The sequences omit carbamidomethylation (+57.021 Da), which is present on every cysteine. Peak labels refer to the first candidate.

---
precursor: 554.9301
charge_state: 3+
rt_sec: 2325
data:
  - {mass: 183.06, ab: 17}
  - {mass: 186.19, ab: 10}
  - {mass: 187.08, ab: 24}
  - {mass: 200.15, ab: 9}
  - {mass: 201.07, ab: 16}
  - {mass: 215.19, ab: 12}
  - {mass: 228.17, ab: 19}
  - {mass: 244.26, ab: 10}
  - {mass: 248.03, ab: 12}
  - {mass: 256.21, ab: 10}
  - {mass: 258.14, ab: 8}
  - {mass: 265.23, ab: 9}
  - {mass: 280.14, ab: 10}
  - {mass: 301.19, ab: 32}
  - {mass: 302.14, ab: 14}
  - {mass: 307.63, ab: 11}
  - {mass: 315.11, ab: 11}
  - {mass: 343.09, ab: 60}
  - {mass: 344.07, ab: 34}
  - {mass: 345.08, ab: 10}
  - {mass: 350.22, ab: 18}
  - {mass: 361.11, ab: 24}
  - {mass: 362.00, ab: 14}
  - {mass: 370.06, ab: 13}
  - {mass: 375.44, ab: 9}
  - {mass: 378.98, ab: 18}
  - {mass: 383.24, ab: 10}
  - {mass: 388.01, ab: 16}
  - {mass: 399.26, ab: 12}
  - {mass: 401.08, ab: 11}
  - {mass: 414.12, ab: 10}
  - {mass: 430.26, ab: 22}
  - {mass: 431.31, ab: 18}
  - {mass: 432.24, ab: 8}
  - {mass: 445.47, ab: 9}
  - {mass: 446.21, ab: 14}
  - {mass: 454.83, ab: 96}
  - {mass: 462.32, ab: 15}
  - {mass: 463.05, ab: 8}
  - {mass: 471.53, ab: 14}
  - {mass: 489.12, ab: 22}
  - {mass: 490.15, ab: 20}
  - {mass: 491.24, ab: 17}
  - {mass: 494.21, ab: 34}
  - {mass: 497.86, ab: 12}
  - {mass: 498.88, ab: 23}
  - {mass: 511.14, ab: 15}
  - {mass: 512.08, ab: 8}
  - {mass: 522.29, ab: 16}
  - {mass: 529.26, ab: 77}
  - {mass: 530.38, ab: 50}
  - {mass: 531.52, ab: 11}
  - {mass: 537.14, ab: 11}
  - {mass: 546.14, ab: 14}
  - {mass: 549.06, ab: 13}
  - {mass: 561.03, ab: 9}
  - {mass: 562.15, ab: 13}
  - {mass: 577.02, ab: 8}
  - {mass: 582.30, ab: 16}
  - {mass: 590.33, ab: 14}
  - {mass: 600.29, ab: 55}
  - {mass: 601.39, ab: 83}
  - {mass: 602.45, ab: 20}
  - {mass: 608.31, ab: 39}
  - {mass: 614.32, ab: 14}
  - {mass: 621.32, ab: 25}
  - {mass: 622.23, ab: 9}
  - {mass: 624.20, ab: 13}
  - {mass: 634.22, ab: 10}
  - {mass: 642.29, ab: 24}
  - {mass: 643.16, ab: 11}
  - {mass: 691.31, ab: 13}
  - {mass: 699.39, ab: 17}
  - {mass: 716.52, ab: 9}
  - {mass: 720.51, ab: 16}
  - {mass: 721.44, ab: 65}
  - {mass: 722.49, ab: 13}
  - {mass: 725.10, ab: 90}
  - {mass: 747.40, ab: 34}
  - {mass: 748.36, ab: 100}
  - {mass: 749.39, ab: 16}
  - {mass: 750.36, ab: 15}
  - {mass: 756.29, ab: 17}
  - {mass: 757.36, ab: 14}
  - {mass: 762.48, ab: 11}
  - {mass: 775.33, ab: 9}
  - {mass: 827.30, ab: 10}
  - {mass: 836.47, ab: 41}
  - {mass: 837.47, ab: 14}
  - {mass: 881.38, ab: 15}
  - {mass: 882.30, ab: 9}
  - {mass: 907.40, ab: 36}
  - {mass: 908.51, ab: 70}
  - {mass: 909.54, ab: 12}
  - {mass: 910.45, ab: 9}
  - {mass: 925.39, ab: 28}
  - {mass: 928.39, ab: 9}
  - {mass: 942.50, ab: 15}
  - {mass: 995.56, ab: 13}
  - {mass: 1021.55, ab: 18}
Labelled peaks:
* 494.21 = y4
* 608.31 = y5 +N
* 721.44 = y6 +L
* 836.47 = y7 +D
* 907.40 = y8 +A
* 1021.55 = y9 +N
* 201.07 = b3^2 +ERD
* 529.26 = b4 +Q
* 265.23 = b4^2
* 642.29 = b5 +L
* 756.29 = b6 +N
* 942.50 = b8 +AD
* 590.33 = y5-H2O
* 577.02 = b10-NH3^2
* 643.16 = b5 iso1
* 722.49 = y6 iso1
* 837.47 = y7 iso1
Best hit: ERDQLNADLNSMEK [99%]
Mods: none | Elemental formula: C66H111N21O27S | Bond coverage: 8 of 13 | Protein: Transforming acidic coiled-coil-containing protein 3 (Tacc3, Q9JJ11) | Protein's organism: Mus musculus | Stretches of unproven order: E1-D3, S11-K14

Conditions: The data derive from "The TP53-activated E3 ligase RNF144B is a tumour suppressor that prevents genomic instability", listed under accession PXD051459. The sample derives from Mus musculus. Conditions of this sample: material: oncogene-expressing (E1A, HRas G12V) mouse embryonic fibroblasts; genotype: Rnf144b knockdown (shRNA); medium: DMEM with 10% FBS. Proteolytic enzyme: trypsin. Acquisition: HCD on Orbitrap Eclipse. Fragments were measured at unit resolution, so match them within 0.5 m/z.